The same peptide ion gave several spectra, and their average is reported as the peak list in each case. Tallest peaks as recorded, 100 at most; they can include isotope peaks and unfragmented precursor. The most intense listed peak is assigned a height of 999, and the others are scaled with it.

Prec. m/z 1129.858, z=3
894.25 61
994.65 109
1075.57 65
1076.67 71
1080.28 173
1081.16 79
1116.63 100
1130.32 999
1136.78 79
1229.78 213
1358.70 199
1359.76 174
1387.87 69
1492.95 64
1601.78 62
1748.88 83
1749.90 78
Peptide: REDLEQEVMIDGWFHTGDIGEWQPDGSLK, 0.60
Peak assignments: 894.25 y16++, 1080.28 b18++, 1116.63 y10+, 1136.78 b19++, 1229.78 y11+ or b21++, 1358.70 b11+, 1359.76 b11+ M+1, 1492.95 b25++, 1601.78 b13+, 1748.88 b14+, 1749.90 b14+ M+1

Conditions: Species sampled: Zea mays. Dissociation method: HCD. Fragment masses are of low resolution, good to about 0.5 m/z.